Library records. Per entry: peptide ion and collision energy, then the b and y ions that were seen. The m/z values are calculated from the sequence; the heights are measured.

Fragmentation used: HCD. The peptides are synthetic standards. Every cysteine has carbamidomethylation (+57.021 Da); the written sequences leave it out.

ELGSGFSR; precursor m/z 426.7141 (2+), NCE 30
(610.294, 100) "y6+"
(466.241, 54) "y4+"
(553.273, 18) "y5+"
(262.151, 18) "y2+"
(409.219, 16) "y3+"
(175.119, 8) "y1+"
(277.140, 4) "y5++"
(243.134, 4) "b2+"
(723.378, 3) "y7+"
(305.651, 1) "y6++"
(362.193, 1) "y7++"
(300.155, 1) "b3+"

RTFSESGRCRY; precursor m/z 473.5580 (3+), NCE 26
(399.687, 100) "y6++"
(621.299, 44) "b5+"
(631.783, 15) "y10++"
(492.257, 8) "b4+"
(581.259, 6) "y9++"
(498.213, 5) "y3+"
(461.230, 4) "b8++"
(405.224, 4) "b3+"
(708.331, 2) "b6+"
(182.081, 2) "y1+"
(507.725, 2) "y8++"
(338.182, 2) "y2+"
(356.171, 2) "y5++"

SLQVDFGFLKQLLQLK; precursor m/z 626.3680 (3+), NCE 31
(774.961, 100) "y13++"
(725.427, 82) "y12++"
(838.990, 76) "y14++"
(201.123, 64) "b2+"
(667.913, 63) "y11++"
(594.379, 32) "y10++"
(260.197, 30) "y2+"
(870.577, 25) "y7+"
(742.482, 24) "y6+"
(329.182, 23) "b3+"
(147.113, 22) "y1+"
(501.340, 20) "y4+"
(388.255, 16) "y3+"
(983.661, 16) "y8+"
(614.424, 15) "y5+"
(1187.751, 13) "y10+"
(1449.846, 9) "y12+"
(565.868, 9) "y9++"
(492.334, 6) "y8++"
(1334.819, 6) "y11+"
(435.792, 5) "y7++"
(1130.730, 5) "y9+"
(428.250, 2) "b4+"
(895.532, 1) "y15++"

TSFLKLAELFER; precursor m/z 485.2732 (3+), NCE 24
(633.366, 100) "y10++"
(676.882, 47) "y11++"
(451.230, 31) "y3+"
(189.087, 28) "b2+"
(559.832, 21) "y9++"
(503.290, 21) "y8++"
(564.314, 20) "y4+"
(877.478, 17) "y7+"
(764.394, 15) "y6+"
(693.357, 13) "y5+"
(890.498, 10) "b8+"
(304.162, 7) "y2+"
(1005.573, 5) "y8+"
(175.119, 5) "y1+"
(282.661, 4) "y4++"
(226.119, 3) "y3++"
(761.456, 3) "b7+"
(336.155, 3) "b3+"
(690.419, 2) "b6+"
(449.239, 2) "b4+"
(445.753, 2) "b8++"
(1003.582, 1) "b9+"
(381.231, 1) "b7++"
(577.334, 1) "b5+"
(382.701, 1) "y6++"
(347.182, 1) "y5++"
(439.243, 1) "y7++"
(1118.657, 1) "y9+"
(345.713, 1) "b6++"